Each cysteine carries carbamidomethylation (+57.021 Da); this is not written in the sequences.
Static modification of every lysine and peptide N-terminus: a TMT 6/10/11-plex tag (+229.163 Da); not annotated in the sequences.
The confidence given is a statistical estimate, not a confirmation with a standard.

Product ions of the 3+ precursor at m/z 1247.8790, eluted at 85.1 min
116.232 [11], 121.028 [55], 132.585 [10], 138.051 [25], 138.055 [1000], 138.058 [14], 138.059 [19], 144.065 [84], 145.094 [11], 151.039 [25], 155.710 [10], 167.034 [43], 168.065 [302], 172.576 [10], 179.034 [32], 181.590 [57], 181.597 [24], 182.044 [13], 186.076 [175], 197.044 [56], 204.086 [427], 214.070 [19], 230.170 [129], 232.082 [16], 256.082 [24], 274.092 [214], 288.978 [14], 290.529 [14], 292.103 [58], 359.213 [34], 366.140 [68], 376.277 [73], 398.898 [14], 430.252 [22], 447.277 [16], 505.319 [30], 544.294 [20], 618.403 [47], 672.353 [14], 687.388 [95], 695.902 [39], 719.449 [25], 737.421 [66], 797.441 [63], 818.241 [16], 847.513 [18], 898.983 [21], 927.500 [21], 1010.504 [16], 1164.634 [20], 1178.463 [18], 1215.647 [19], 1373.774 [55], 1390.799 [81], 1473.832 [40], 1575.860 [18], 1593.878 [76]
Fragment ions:
376.28: y1
505.32: y2
618.40: y3
719.45: y4
847.51: y5
359.21: b1
430.25: b2
544.29: b3
672.35: b4
138.06: HexNAc fragment
144.07: HexNAc fragment
168.07: HexNAc-2H2O
186.08: HexNAc-H2O
204.09: HexNAc
366.14: HexHexNAc
695.90: Y0 2+
797.44: Y1 2+
898.98: Y2 2+
1390.80: Y0
1593.88: Y1
230.17: intact tag
Best candidate: EANQTLEK plus an N-glycan near 2351 Da; its composition is open - 90%
Observed mass: 3740.615 Da

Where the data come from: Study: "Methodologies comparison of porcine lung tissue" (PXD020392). The origin of the sample is Sus scrofa domesticus. Sample details: material: lung tissue; tmt mix: control and hydrogen sulfide inhalation lung samples; fraction: fraction 4. Protease used: trypsin. Spectra were recorded on Orbitrap Fusion Lumos using HCD fragmentation.